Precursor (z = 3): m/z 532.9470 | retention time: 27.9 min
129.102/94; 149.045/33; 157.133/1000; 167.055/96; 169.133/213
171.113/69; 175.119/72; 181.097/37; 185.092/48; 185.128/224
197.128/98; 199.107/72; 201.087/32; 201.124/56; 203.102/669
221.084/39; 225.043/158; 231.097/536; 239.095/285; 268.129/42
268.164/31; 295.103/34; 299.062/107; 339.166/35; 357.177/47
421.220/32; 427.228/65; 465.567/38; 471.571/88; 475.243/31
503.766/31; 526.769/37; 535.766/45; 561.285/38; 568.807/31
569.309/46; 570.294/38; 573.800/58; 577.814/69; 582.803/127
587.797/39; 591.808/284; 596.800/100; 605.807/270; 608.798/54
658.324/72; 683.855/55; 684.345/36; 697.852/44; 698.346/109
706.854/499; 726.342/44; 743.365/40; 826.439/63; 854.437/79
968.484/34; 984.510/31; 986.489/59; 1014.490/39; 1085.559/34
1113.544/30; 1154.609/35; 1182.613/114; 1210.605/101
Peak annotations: none
Assignment: unassigned

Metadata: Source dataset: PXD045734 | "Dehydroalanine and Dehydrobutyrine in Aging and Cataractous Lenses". The sample was sourced from Homo sapiens. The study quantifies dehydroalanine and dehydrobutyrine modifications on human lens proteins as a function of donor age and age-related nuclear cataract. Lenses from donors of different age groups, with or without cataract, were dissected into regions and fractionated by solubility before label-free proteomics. Experimental condition: material: lens fiber cells; extract: urea-insoluble fraction; lens region: cortex. Peptides were produced with trypsin as the protease. The measurements used Q Exactive as the mass spectrometer and HCD for fragmentation.